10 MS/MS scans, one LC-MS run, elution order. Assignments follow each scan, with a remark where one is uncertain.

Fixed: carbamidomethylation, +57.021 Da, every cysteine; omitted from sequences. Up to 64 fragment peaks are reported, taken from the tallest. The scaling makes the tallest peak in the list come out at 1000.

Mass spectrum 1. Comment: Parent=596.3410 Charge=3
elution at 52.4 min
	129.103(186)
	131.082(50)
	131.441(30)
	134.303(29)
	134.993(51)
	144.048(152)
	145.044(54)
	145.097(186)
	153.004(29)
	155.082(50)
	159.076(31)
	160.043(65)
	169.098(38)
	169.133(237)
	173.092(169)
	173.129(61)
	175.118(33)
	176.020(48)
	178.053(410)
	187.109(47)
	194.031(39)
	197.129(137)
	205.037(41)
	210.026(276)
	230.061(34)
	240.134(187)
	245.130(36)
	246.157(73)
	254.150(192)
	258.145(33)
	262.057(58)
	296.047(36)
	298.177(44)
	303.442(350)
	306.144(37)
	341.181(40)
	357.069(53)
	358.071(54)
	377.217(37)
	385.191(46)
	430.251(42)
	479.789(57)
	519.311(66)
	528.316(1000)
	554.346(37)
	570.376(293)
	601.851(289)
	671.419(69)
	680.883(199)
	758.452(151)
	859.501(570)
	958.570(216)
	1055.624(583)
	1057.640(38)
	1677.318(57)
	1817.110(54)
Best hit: ATSGISSKPVLVRQMGR (60%)
Fragment annotation: 145.097 -> a2, 155.082 -> b2-H2O, 173.092 -> b2, 175.118 -> y1, 258.145 -> int SGI, 430.251 -> y7^2+, 479.789 -> y8^2+, 528.316 -> y9^2+, 859.501 -> y7, 958.570 -> y8, 1055.624 -> y9

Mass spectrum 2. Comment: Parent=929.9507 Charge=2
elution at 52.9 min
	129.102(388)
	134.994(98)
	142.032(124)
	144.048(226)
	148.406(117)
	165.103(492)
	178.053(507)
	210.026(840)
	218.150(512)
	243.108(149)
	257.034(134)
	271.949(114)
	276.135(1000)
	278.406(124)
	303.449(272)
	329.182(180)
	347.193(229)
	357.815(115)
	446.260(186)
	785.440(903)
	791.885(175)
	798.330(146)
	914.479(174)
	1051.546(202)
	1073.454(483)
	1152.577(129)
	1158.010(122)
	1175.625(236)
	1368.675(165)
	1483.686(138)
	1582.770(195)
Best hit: FQVDSETHEPLEVEAK with an M+1 precursor (99%)
Fragment annotation: 129.102 -> y1-H2O, 218.150 -> y2, 276.135 -> b2, 329.182 -> y3-H2O, 347.193 -> y3, 446.260 -> y4, 785.440 -> y7, 791.885 -> y14^2+, 914.479 -> y8, 1051.546 -> y9, 1073.454 -> b9, 1152.577 -> y10, 1368.675 -> y12, 1483.686 -> y13, 1582.770 -> y14

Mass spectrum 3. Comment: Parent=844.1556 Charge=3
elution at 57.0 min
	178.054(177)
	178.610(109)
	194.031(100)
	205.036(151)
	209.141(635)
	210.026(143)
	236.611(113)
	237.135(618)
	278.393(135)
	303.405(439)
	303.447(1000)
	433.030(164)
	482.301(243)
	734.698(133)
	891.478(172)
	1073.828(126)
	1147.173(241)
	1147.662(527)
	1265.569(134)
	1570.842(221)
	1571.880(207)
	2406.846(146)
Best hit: HVPTLAVLKPGVVQVTDNDGKLTK with an M+1 precursor (60%)
Fragment annotation: 209.141 -> a2, 237.135 -> b2, 482.301 -> int PTLAV, 1147.173 -> y22^2+, 1570.842 -> y15

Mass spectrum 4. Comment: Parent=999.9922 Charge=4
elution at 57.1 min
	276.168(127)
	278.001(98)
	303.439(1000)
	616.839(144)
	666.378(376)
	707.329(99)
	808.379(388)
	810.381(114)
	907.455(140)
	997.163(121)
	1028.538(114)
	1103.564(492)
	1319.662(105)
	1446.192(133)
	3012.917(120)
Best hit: RRHAQLLLEDVPEEQLQQQM[Oxidation]ESSEPVVTSQTDTR with an M+3 precursor (60%); or RRHAQLLLEDVPEEQLQQQ[Deamidated]M[Oxidation]ESSEPVVTSQTDTR with an M+2 precursor (10%); or RRHAQLLLEDVPEEQLQQ[Deamidated]QM[Oxidation]ESSEPVVTSQTDTR with an M+2 precursor (10%)
Either deamidation, or the instrument picked a heavier isotope.
Fragment annotation (best match): 276.168 -> y2, 616.839 -> b10^2+, 666.378 -> b11^2+, 707.329 -> y6, 808.379 -> y7, 907.455 -> y8, 1028.538 -> b17^2+, 1103.564 -> y10, 1319.662 -> y12, 1446.192 -> b24^2+

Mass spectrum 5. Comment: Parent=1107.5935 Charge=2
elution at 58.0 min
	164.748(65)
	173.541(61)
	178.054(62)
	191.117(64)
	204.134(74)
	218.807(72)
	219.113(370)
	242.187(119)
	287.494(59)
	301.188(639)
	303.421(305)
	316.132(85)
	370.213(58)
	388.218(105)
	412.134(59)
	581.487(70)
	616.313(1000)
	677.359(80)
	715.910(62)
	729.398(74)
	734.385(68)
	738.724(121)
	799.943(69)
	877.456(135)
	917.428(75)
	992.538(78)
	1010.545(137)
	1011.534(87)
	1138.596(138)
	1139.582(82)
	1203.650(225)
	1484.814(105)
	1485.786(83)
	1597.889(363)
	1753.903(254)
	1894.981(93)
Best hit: FAIKPQSTHPYTLIPMSPGK with an M+1 precursor (90%)
Fragment annotation: 191.117 -> a2, 204.134 -> y2, 219.113 -> b2, 242.187 -> int IK, 301.188 -> y3, 316.132 -> int PMS, 370.213 -> y4-H2O, 388.218 -> y4, 616.313 -> y6, 677.359 -> b12-H2O^2+, 729.398 -> y7, 734.385 -> b13-NH3^2+, 877.456 -> y16^2+, 992.538 -> b9-H2O, 1010.545 -> b9, 1203.650 -> y11, 1484.814 -> b13, 1597.889 -> b14, 1753.903 -> y16, 1894.981 -> b17-H2O

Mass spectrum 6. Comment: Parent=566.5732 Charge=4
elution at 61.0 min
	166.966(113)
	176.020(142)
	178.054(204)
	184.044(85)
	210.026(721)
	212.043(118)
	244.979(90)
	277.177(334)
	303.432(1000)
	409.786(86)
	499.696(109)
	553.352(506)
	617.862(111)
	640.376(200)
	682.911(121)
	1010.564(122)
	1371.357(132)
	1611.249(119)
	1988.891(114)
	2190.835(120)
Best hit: KLLARPLEAIEEAGESPALPR with an M+3 precursor (60%)
Fragment annotation: 277.177 -> y5^2+, 553.352 -> y5, 640.376 -> y6

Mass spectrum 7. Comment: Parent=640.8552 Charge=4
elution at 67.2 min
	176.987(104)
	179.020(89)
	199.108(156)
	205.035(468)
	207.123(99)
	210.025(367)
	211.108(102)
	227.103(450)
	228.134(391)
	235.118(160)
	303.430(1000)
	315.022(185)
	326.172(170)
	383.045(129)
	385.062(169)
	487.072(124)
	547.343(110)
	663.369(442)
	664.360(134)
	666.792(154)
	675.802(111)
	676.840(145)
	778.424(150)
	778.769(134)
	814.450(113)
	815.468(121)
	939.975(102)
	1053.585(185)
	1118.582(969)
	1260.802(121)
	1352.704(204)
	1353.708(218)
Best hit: VQPEVKNVSILPHPNLMPLFMR with an M+1 precursor (60%)
Fragment annotation: 211.108 -> b2-NH3, 228.134 -> b2, 326.172 -> int PEV, 663.369 -> y5, 664.360 -> b6-NH3, 676.840 -> y11^2+, 778.424 -> b7-NH3, 1053.585 -> y18^2+, 1118.582 -> y9, 1352.704 -> y11, 1353.708 -> y11 iso1

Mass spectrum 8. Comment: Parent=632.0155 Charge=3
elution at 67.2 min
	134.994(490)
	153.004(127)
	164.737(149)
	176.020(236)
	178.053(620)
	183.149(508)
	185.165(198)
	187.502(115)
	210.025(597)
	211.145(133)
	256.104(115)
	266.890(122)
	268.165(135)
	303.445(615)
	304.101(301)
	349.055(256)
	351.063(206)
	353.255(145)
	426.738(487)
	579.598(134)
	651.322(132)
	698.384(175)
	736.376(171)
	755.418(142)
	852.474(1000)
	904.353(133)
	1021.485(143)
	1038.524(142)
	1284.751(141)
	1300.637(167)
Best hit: LVPLGIDFGEPGFTKFR with an M+1 precursor (90%)
Fragment annotation: 185.165 -> a2, 268.165 -> int PLG, 426.738 -> y7^2+, 755.418 -> y6, 852.474 -> y7, 1038.524 -> y9, 1300.637 -> y11

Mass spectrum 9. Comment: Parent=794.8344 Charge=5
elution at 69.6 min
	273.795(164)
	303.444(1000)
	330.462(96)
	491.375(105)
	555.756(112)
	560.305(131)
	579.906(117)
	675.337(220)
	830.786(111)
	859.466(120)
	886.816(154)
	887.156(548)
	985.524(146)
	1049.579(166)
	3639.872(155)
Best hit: TTQDNKSTVPAKPLFDILKPPPTPAPAAAAAALDALGGSR with an M+1 precursor (60%)
Fragment annotation: 560.305 -> y6, 675.337 -> y7, 830.786 -> b23^3+, 859.466 -> y9, 886.816 -> b25^3+, 887.156 -> b25^3+ iso1, 985.524 -> b18^2+, 1049.579 -> b19^2+

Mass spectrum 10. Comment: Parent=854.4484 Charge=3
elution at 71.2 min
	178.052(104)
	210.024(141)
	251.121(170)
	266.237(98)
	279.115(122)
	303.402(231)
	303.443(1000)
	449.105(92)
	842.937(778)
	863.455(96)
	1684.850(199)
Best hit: FMVQSVLAPQDADLTDLNKLWR with an M+1 precursor (60%)
Fragment annotation: 251.121 -> a2, 279.115 -> b2, 842.937 -> y14^2+, 1684.850 -> y14

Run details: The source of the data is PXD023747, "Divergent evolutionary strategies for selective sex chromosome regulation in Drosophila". The biological source of the sample is Drosophila virilis. The sample: treatment: FLAG pull-down of MSL2vir-FLAG; extract: anti-FLAG affinity purification, on-bead tryptic digest. Proteins were subjected to digestion with trypsin. Spectra were acquired by HCD fragmentation; the instrument was Q Exactive HF.